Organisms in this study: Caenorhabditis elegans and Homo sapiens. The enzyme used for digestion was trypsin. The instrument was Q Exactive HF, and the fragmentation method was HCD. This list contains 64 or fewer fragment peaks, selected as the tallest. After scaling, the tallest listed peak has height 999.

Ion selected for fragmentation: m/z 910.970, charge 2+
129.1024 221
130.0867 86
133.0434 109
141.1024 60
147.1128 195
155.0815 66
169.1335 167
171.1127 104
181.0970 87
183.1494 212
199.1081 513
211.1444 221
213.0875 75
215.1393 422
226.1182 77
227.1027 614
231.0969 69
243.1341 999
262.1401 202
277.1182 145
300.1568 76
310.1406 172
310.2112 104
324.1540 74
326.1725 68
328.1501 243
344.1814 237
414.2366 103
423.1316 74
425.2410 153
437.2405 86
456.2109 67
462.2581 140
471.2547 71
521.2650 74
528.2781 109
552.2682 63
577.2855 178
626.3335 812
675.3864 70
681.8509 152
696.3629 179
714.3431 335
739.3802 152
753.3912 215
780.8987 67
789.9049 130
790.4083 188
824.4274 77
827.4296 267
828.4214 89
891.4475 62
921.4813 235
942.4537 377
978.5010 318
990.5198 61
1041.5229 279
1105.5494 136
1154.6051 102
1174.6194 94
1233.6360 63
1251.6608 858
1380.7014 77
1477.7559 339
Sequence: IETPEPLVDIHDTVDK
Est. probability: 99%
Modifications: none
Intensity explained: 79%
Bonds covered: 13 of 15
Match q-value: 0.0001
Protein's organism: Caenorhabditis elegans
Precursor neutral mass: 1819.925 Da
Residues whose order the peaks leave open: I1-E2, T13-V14
Peak annotations:
- y(1)-18, 129.1024
- y(1)-17, 130.0867
- y(1), 147.1128
- internal TP-28, 171.1127
- internal TP-18, 181.0970
- internal PL-28, 183.1494
- internal TP, 199.1081
- internal PL, 211.1444
- internal ET-18, 213.0875
- a(2), 215.1393
- internal PE, 227.1027
- internal ET, 231.0969
- b(2), 243.1341
- y(2), 262.1401
- internal ETP-18, 310.1406
- internal PLV, 310.2112
- internal PEP, 324.1540
- b(3)-18, 326.1725
- internal ETP, 328.1501
- b(3), 344.1814
- internal PLVD, 425.2410
- internal PEPL, 437.2405
- y(4), 462.2581
- y(9)^2, 521.2650
- b(5)-18, 552.2682
- y(5), 577.2855
- y(11)^2, 626.3335
- internal PLVDIH, 675.3864
- y(12)-18^2, 681.8509
- y(6), 714.3431
- y(13)^2, 739.3802
- y(14)-18^2, 780.8987
- y(14)^2, 789.9049
- y(14)^2 isotope, 790.4083
- y(7), 827.4296
- y(8), 942.4537
- y(9), 1041.5229
- y(10), 1154.6051
- y(11), 1251.6608
- y(12), 1380.7014
- y(13), 1477.7559